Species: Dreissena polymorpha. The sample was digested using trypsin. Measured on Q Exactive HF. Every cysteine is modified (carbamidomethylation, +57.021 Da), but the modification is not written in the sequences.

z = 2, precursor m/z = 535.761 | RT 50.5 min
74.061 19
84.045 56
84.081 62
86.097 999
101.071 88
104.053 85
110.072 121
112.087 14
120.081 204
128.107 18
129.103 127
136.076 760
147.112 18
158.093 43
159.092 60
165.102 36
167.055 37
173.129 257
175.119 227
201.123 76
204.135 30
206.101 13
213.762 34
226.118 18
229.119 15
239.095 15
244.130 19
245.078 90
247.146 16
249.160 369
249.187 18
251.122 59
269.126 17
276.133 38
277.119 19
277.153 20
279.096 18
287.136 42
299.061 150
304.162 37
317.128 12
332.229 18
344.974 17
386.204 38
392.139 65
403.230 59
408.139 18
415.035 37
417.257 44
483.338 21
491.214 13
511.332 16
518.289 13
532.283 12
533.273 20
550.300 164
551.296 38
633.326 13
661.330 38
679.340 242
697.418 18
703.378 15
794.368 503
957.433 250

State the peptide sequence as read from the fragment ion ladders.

In neutral form, the 2+ precursor at m/z 535.761 has a mass of 1069.507 Da.

y series from the C-terminal end, starting value H2O + H+ (19.018):
y1 175.119: +156.101 = R
y2 304.162: +129.043 = E
y3 403.230: +99.068 = V
y4 550.300: +147.070 = F
y5 679.340: +129.040 = E
y6 794.368: +115.028 = D
y7 957.433: +163.065 = Y
From the final y ion to the whole peptide (MH+): 113.08 = L/I

The matching sequence is IYDEFVER, which has a calculated mass of 1069.508 Da. These steps cannot tell L from I.

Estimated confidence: 99%
Assignments: Imm-E-H2O (84.045), Imm-L/I (86.097), Imm-R-NH3 (112.087), Imm-F (120.081), Imm-Y (136.076), y1-NH3+ (158.093), y1+ (175.119), VE-CO internal (201.123), VE internal (229.119), DE internal (245.078), FV internal (247.146), a2+ (249.160), EF internal (277.119), b2+ (277.153), YD internal (279.096), y2-NH3+ (287.136), y2+ (304.162), y3-NH3+ (386.204), y3+ (403.230), YDE internal (408.139), DEFV internal (491.214), y4-H2O+ (532.283), y4-NH3+ (533.273), y4+ (550.300), y5-H2O+ (661.330), y5+ (679.340), y6+ (794.368), y7+ (957.433)